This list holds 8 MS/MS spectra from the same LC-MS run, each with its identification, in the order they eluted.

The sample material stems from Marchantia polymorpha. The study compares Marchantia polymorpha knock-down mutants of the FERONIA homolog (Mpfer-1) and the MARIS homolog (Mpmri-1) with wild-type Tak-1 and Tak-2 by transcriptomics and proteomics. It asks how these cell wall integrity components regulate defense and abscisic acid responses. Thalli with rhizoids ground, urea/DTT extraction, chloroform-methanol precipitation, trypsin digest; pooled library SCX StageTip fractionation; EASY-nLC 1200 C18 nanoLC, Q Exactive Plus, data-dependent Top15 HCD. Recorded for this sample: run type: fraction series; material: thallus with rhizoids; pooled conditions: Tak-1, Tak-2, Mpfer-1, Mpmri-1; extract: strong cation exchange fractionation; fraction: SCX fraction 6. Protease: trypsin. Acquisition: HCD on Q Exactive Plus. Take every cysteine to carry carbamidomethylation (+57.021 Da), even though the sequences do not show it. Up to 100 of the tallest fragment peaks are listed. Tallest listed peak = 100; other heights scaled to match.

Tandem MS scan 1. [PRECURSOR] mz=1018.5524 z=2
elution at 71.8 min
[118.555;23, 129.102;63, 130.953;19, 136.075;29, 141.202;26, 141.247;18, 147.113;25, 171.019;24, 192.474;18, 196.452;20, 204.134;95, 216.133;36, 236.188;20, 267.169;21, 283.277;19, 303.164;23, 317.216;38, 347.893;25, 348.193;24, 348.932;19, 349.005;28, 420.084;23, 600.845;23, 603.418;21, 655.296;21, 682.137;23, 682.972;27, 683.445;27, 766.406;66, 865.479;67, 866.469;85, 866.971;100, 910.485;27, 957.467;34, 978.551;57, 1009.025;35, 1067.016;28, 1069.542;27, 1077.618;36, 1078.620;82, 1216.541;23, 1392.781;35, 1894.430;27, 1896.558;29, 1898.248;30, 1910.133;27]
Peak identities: y1-H2O+ (129.102); Imm-Y (136.075); y1+ (147.113); y2+ (204.134); b2+ (216.133); b3+ (303.164); y3+ (317.216); y8+ (766.406); y9+ (865.479); y17++ (866.469); y17++ isotope (866.971); b9+ (957.467); y10+ (978.551); prec-NH3++ (1009.025); y11+ (1077.618); y11+ isotope (1078.620)
Matches:
1. SKSPQDTNVVIVGATGYIGK picked at isotope +2 | 90%

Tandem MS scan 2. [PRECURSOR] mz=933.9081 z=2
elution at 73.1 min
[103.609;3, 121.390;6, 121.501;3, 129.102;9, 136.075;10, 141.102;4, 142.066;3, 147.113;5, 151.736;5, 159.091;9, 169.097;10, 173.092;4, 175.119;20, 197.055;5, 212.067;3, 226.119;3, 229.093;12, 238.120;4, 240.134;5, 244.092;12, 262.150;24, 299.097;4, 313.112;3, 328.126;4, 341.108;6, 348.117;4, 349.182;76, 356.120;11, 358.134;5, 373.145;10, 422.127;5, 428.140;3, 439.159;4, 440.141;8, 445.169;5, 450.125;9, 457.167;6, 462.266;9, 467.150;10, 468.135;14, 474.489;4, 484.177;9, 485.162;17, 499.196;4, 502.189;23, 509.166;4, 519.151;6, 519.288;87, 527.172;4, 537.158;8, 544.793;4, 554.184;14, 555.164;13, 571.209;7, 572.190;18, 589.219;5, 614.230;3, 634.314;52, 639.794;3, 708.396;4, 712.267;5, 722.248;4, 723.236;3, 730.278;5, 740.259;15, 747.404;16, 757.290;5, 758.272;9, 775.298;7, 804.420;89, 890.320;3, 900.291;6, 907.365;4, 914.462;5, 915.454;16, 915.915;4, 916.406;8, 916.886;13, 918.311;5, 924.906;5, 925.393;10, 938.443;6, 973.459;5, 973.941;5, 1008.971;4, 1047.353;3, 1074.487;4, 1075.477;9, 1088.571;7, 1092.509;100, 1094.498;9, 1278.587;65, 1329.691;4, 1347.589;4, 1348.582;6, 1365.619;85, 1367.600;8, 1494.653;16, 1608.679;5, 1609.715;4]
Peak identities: Imm-W (159.091); y1+ (175.119); internal NN (229.093); internal NE (244.092); y2+ (262.150); y3+ (349.182); b4-NH3+ (356.120); internal NNE (358.134); b4+ (373.145); internal SNNE (445.169); y4+ (462.266); b5-H2O+ (484.177); b5-NH3+ (485.162); b5+ (502.189); y5+ (519.288); b6-H2O+ (571.209); b6-NH3+ (572.190); b6+ (589.219); y6+ (634.314); y11++ (639.794); y7+ (747.404); b7-H2O+ (757.290); b7-NH3+ (758.272); b7+ (775.298); y8+ (804.420); y9-H2O+ (914.462); y9-NH3+ (915.454); b8-NH3+ (918.311); prec-H2O++ (924.906); prec-NH3++ (925.393); y10-H2O+ (1074.487); y10-NH3+ (1075.477); y10+ (1092.509); y11+ (1278.587); y12-NH3+ (1348.582); y12+ (1365.619); y13+ (1494.653)
Matches:
1. GSNNESWCQGLDGLSSR | 99%

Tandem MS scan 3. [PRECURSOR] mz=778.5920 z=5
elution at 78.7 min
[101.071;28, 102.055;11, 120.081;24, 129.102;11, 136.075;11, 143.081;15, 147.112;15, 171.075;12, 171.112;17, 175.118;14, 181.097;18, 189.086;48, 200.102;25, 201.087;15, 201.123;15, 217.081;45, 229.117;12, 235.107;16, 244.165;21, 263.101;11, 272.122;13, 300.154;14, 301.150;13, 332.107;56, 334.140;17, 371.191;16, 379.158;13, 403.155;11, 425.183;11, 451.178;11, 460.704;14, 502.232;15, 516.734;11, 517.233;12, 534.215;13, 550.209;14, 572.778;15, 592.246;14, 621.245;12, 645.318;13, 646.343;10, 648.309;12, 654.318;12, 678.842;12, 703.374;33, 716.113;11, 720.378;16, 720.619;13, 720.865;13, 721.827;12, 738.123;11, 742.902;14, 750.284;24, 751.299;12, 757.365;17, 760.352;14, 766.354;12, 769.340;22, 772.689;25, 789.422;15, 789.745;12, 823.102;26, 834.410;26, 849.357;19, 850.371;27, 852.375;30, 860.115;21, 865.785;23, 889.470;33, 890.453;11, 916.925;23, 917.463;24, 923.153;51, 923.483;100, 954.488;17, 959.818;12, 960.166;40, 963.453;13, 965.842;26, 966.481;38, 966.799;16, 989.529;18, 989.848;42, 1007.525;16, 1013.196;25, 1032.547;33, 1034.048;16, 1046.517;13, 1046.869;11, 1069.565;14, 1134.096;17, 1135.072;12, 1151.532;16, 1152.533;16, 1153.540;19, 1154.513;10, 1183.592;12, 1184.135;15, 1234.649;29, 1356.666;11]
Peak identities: Imm-Q (101.071); Imm-E (102.055); Imm-F (120.081); y1-H2O+ (129.102); y1+ (147.112); a2+ (189.086); b2+ (217.081); y2+ (244.165); internal AAE (272.122); internal AEV (300.154); internal AQT (301.150); b3+ (332.107); internal DFA (334.140); y7-H2O++ (371.191); b5+ (550.209); b6+ (621.245); y13++ (678.842); y14++ (742.902); b7+ (750.284); y22+++ (789.422); y23+++ (823.102); b8+ (849.357); y24+++ (865.785); y25+++ (889.470); y26+++ (923.153); y26+++ isotope (923.483); y27+++ (965.842); y28+++ (989.529); y29+++ (1013.196); y19++ (1034.048); y20++ (1069.565); y21++ (1134.096)
Matches:
1. SEDFAAEVAAQTAQTVEAPKVEEKPAKVDSVEEASPK picked at isotope +3 | 95%

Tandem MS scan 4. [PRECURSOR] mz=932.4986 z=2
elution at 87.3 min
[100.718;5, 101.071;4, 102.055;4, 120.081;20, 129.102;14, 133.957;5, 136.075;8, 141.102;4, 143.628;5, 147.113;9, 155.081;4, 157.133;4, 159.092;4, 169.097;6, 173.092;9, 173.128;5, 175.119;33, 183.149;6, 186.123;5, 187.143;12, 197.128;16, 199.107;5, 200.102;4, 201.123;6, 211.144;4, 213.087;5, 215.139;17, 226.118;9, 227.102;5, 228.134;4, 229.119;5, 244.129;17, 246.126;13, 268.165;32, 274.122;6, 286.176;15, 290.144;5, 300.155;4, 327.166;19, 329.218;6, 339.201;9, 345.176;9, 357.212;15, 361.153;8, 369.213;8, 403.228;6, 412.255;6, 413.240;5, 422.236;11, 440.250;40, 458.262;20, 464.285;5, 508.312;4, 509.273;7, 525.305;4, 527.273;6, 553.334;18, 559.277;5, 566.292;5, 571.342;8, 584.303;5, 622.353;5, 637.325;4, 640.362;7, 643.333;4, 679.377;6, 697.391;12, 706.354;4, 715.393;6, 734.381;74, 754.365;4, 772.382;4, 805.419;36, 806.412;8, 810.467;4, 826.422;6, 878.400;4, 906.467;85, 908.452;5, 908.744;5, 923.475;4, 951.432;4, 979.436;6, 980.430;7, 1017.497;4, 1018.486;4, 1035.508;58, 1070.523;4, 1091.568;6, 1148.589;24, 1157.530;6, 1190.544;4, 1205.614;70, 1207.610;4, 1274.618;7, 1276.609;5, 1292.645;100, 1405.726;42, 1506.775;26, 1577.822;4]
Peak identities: Imm-E (102.055); Imm-F (120.081); internal AP-CO (141.102); internal TA-H2O (155.081); internal AP (169.097); internal TA (173.092); internal LS-CO (173.128); y1+ (175.119); a2+ (187.143); b2-H2O+ (197.128); internal LS (201.123); b2+ (215.139); internal TAA-H2O (226.118); internal LD (229.119); internal TAA (244.129); b3-H2O+ (268.165); b3+ (286.176); y2+ (290.144); internal GLE (300.155); a4+ (329.218); b4-H2O+ (339.201); internal TAAT (345.176); b4+ (357.212); y3+ (403.228); b5-H2O+ (440.250); b5+ (458.262); b6-H2O+ (553.334); y10-NH3++ (566.292); b6+ (571.342); y5+ (637.325); b7-H2O+ (640.362); b8-H2O+ (697.391); b8+ (715.393); y6+ (734.381); y7+ (805.419); b9-H2O+ (810.467); y8+ (906.467); prec-NH3++ (923.475); y9-H2O+ (1017.497); y9-NH3+ (1018.486); y9+ (1035.508); y10+ (1148.589); y11+ (1205.614); y12+ (1292.645); y13+ (1405.726); y14+ (1506.775); y15+ (1577.822)
Matches:
1. ITAATLSGLETAPSFLDR picked at isotope +1 | 99%

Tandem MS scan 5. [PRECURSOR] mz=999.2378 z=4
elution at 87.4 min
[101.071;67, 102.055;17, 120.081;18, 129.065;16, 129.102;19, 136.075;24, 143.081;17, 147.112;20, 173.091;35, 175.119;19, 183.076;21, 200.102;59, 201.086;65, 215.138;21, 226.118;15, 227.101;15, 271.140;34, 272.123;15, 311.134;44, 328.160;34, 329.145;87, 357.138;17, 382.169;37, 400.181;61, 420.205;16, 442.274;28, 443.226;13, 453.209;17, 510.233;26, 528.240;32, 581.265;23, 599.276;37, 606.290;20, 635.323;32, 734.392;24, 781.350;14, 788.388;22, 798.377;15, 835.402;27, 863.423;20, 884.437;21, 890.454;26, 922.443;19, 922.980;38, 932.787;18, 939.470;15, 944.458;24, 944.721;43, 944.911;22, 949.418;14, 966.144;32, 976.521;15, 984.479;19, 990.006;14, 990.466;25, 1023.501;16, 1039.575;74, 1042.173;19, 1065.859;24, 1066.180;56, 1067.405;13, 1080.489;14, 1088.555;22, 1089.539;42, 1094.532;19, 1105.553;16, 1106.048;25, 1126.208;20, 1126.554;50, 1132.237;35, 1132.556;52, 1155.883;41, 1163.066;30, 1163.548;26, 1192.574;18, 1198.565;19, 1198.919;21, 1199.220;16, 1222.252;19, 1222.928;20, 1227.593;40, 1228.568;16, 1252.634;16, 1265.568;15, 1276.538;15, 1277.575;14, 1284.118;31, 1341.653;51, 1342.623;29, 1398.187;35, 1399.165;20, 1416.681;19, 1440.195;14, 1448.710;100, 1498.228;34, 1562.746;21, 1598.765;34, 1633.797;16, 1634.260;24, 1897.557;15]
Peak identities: Imm-Q (101.071); Imm-E (102.055); y1-H2O+ (129.102); Imm-Y (136.075); internal AA (143.081); y1+ (147.112); a2+ (173.091); b2-H2O+ (183.076); internal QA (200.102); b2+ (201.086); internal TL (215.138); internal PE (227.101); internal AQA (271.140); internal AAE (272.123); b3-H2O+ (311.134); internal QAQ (328.160); b3+ (329.145); b4-H2O+ (382.169); b4+ (400.181); y4+ (420.205); b5-H2O+ (510.233); b5+ (528.240); b6-H2O+ (581.265); b6+ (599.276); b8-NH3+ (781.350); b8+ (798.377); y15++ (884.437); y25+++ (966.144); y17++ (984.479); y27+++ (1042.173); y28+++ (1065.859); b11-NH3+ (1080.489); y29+++ (1089.539); y19++ (1105.553); y19++ isotope (1106.048); y30+++ (1132.237); y31+++ (1155.883); y20++ (1163.066); b12+ (1198.565); y33+++ (1222.252); y21++ (1227.593); y22++ (1284.118); y23++ (1341.653); y24++ (1398.187); y25-NH3++ (1440.195); y25++ (1448.710); y26++ (1498.228); y27++ (1562.746); y29++ (1633.797)
Matches:
1. AEQAQAQAAEVTLDIEDLEAEKRPEDLM(+15.99)LSYVSGEK picked at isotope +1 | 98%

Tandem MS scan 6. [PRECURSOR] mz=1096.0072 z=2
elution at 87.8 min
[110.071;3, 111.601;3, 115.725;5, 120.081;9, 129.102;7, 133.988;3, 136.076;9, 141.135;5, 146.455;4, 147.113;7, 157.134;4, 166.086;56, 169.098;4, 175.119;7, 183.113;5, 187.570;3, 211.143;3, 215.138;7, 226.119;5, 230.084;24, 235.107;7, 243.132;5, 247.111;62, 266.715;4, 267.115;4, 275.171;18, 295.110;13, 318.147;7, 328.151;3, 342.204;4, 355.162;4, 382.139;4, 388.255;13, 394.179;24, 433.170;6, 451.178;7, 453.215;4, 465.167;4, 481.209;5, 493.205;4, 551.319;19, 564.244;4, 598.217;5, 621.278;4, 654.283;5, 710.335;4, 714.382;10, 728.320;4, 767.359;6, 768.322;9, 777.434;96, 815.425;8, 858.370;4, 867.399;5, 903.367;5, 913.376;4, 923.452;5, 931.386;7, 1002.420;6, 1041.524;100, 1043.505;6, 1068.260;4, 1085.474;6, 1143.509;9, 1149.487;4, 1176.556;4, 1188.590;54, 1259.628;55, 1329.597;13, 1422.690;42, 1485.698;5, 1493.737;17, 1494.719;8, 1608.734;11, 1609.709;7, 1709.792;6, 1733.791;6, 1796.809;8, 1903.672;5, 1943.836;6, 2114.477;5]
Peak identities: Imm-F (120.081); y1-H2O+ (129.102); Imm-Y (136.076); y1+ (147.113); b2-CH4SO+ (183.113); internal FS (235.107); b2+ (247.111); internal M(+15.99)F-CO (267.115); y3+ (275.171); internal M(+15.99)F (295.110); internal PET (328.151); y4+ (388.255); b3+ (394.179); internal FSTD (451.178); a4+ (453.215); b4+ (481.209); y5+ (551.319); b5-H2O+ (564.244); y6+ (714.382); internal PETYYL (767.359); b7+ (768.322); y7+ (815.425); b8-H2O+ (913.376); b8+ (931.386); b9+ (1002.420); y9+ (1041.524); b10+ (1149.487); y10+ (1188.590); y11+ (1259.628); y12+ (1422.690); y13+ (1493.737); y15+ (1709.792)
Matches:
1. VM(+15.99)FSTDAYAFPETYYLGAK picked at isotope +1 | 99%

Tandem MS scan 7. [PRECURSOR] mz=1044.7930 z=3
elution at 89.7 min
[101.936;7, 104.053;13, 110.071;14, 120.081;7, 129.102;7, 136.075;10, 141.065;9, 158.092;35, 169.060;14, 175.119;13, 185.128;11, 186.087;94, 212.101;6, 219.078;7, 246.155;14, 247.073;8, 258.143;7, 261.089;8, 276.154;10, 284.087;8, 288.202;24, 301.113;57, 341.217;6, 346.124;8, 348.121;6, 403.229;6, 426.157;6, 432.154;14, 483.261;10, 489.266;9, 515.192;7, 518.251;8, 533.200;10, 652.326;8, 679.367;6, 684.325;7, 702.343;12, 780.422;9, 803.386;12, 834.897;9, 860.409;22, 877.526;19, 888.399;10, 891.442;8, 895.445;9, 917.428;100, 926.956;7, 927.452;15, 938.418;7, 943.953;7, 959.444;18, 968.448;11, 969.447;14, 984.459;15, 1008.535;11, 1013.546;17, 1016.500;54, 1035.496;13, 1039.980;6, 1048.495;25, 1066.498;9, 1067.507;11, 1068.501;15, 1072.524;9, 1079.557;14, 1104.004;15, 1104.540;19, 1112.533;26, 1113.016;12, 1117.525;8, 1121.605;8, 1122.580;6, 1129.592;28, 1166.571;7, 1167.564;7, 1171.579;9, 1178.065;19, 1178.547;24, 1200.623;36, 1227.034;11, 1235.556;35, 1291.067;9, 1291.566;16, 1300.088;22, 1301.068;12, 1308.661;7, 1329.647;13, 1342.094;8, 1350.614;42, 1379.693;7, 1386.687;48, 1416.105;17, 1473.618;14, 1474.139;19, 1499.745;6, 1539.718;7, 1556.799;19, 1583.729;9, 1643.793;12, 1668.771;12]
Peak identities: Imm-M (104.053); y1-H2O+ (129.102); Imm-Y (136.075); a2+ (158.092); b2-NH3+ (169.060); internal AI (185.128); b2+ (186.087); internal DM-CO (219.078); internal DM (247.073); y2-H2O+ (258.143); y2+ (276.154); b3-NH3+ (284.087); b3+ (301.113); internal TED (346.124); internal DMT (348.121); b4+ (432.154); y4+ (489.266); b5-H2O+ (515.192); b5+ (533.200); y5+ (652.326); y6+ (780.422); y14++ (834.897); y15++ (891.442); y7+ (895.445); y16++ (926.956); y16++ isotope (927.452); y17++ (984.459); y8+ (1008.535); y18-NH3++ (1039.980); y18++ (1048.495); y9+ (1079.557); y19-NH3++ (1104.004); y19++ (1112.533); y20++ (1178.065); y21-NH3++ (1227.034); y21++ (1235.556); y22-H2O++ (1291.067); y22-NH3++ (1291.566); y22++ (1300.088); y11+ (1308.661); y23-NH3++ (1342.094); y23++ (1350.614); y12+ (1379.693); y24++ (1416.105); y25++ (1473.618); y13+ (1539.718); y14+ (1668.771)
Matches:
1. NADMTEDMQQDAIECATQALDKYNVEK picked at isotope +1 | 99%

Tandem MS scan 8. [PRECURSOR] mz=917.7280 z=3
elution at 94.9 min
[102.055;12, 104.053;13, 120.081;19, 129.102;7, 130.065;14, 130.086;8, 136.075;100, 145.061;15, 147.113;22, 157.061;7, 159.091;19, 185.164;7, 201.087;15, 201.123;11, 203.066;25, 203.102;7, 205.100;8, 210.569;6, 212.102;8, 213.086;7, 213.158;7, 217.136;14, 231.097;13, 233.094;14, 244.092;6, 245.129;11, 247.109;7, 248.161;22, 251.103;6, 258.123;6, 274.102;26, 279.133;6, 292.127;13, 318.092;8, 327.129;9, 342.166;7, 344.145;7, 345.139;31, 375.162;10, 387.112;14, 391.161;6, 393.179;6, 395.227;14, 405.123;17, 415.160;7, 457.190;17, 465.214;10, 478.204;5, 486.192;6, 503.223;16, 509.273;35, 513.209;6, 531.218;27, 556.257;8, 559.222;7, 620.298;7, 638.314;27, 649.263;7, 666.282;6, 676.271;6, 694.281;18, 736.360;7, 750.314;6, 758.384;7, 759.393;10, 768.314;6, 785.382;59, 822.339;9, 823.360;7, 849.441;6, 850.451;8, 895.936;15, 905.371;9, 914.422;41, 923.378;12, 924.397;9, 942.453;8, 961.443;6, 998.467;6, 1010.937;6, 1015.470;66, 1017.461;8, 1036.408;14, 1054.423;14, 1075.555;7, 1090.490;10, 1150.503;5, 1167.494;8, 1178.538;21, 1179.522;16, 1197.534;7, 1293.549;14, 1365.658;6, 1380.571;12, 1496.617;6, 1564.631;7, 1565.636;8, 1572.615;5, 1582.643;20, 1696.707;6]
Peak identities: Imm-E (102.055); Imm-M (104.053); Imm-F (120.081); y1-H2O+ (129.102); y1-NH3+ (130.086); Imm-Y (136.075); b2+ (145.061); y1+ (147.113); Imm-W (159.091); internal EA (201.087); internal IS (201.123); internal SD (203.066); internal TE-CO (203.102); internal TM-CO (205.100); internal TE-H2O (213.086); internal MI-CO (217.136); internal TE (231.097); internal TM (233.094); internal EN (244.092); internal MI (245.129); y2+ (248.161); internal AW (258.123); b3+ (274.102); internal YQ (292.127); internal DSD (318.092); b4-H2O+ (327.129); b4+ (345.139); internal FEN (391.161); y3+ (395.227); internal SDSD (405.123); internal WYQ (478.204); a5+ (503.223); y4+ (509.273); b5-H2O+ (513.209); b5+ (531.218); y5-H2O+ (620.298); y5+ (638.314); a6+ (666.282); b6-H2O+ (676.271); b6+ (694.281); y6+ (785.382); b7+ (822.339); b8-H2O+ (905.371); y7+ (914.422); b8+ (923.378); y8+ (1015.470); b9-H2O+ (1036.408); b9+ (1054.423); b10+ (1167.494); y9+ (1178.538); y10+ (1293.549); y11+ (1380.571); y13-H2O+ (1564.631); y13-NH3+ (1565.636); y13+ (1582.643)
Matches:
1. SGEAWYQTMISDSDYTEFENFTK picked at isotope +2 | 99%